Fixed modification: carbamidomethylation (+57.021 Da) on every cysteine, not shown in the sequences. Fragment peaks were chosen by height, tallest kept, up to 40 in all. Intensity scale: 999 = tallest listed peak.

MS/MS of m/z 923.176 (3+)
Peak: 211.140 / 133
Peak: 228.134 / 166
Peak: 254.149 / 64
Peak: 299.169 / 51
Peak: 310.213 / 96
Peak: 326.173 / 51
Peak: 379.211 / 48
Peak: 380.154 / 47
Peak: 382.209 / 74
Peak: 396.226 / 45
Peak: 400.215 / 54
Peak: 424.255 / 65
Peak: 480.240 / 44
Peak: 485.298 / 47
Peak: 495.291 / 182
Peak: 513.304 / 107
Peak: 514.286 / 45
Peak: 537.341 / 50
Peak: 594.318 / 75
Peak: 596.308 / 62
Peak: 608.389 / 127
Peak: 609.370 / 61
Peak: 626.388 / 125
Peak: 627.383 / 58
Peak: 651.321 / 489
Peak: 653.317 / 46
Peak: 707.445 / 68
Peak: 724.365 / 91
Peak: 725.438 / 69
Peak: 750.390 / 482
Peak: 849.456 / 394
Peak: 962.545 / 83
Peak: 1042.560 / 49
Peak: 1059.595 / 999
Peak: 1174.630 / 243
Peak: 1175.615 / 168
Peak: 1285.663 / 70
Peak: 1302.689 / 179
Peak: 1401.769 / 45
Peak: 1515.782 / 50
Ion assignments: 228.13 [b(3)], 299.17 [b(4)], 310.21 [int. PIV], 326.17 [int. DPI], 379.21 [y(3)], 382.21 [b(5)-H2O], 400.22 [b(5)], 495.29 [b(6)-H2O], 513.30 [b(6)], 626.39 [b(7)], 651.32 [y(6)], 707.45 [b(8)-H2O], 750.39 [y(7)], 849.46 [y(8)], 962.55 [y(9)], 1042.56 [y(10)-NH3], 1059.60 [y(10)], 1174.63 [y(11)], 1285.66 [y(12)-NH3], 1302.69 [y(12)], 1401.77 [y(13)], 1515.78 [y(14)]
Shortlist: {"GAVATLLVQQGTLNVQDPIVVGNTFGR": "99%"}
Modifications: none; Elemental formula: C122H203N35O38; Matched intensity: 76%; Bond coverage: 15 of 26; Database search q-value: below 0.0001; Protein match: Translation initiation factor IF-2 (infB, Q97S57); Residues: 650-676; Taxon: Streptococcus pneumoniae; Measured neutral mass: 2766.506 Da; Order taken from the database: G1-V3, V8-L13, G22-T24, F25-R27

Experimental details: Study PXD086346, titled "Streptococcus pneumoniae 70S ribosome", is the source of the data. Source organism: Streptococcus pneumoniae TIGR4. enzyme=trypsin. Run on Q Exactive HF.